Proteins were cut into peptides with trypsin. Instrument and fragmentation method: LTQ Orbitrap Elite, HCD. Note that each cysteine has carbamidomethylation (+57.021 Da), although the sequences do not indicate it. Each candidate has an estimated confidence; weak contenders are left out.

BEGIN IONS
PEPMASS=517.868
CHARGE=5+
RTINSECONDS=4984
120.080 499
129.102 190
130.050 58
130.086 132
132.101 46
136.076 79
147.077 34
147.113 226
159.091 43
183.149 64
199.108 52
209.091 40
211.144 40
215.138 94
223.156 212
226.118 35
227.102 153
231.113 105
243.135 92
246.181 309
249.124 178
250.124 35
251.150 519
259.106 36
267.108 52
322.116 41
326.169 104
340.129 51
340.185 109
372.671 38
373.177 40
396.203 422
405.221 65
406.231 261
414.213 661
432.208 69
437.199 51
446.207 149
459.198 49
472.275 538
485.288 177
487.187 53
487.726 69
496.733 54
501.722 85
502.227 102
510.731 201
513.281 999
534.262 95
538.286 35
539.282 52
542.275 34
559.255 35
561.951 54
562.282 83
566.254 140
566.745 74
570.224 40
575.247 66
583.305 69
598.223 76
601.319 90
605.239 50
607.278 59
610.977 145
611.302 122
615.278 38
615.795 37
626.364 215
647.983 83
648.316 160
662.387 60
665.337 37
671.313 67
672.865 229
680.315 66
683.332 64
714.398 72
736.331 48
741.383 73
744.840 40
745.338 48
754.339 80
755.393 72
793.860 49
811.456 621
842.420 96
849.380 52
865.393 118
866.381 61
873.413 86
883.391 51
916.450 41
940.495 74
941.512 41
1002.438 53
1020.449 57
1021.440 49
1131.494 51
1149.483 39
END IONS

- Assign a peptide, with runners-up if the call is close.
  HLYVLEFSDHPGIHEPLEPEVK - very strong

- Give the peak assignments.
  147.113 is y1+, 246.181 is y2+, 472.275 is y4+, 601.319 is y5+, 714.398 is y6+, 811.456 is y7+, 406.231 is y7++, 940.495 is y8+, 539.282 is y9++, 672.865 is y12++, 741.383 is y13++, 842.420 is y15++, 561.951 is y15+++, 610.977 is y16+++, 251.150 is b2+, 414.213 is b3+, 513.281 is b4+, 626.364 is b5+, 129.102 is y1-H2O+, 130.086 is y1-NH3+, 583.305 is y5-H2O+, 396.203 is b3-H2O+, 223.156 is a2+, 485.288 is a4+, 183.149 is PL-CO internal, 199.108 is EP-CO internal, 209.091 is EP-H2O internal, 211.144 is PL internal, 215.138 is LE-CO internal, 227.102 is EP internal, 243.135 is LE internal, 267.108 is HE internal, 326.169 is PEV internal, 340.185 is EPL internal, 405.221 is HPGI internal, 120.080 is F immonium, 136.076 is Y immonium, 562.282 is y15+++ iso1

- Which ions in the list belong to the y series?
  y1, y2, y4, y5, y6, y7, y8, y9, y12, y13, y15 and y16.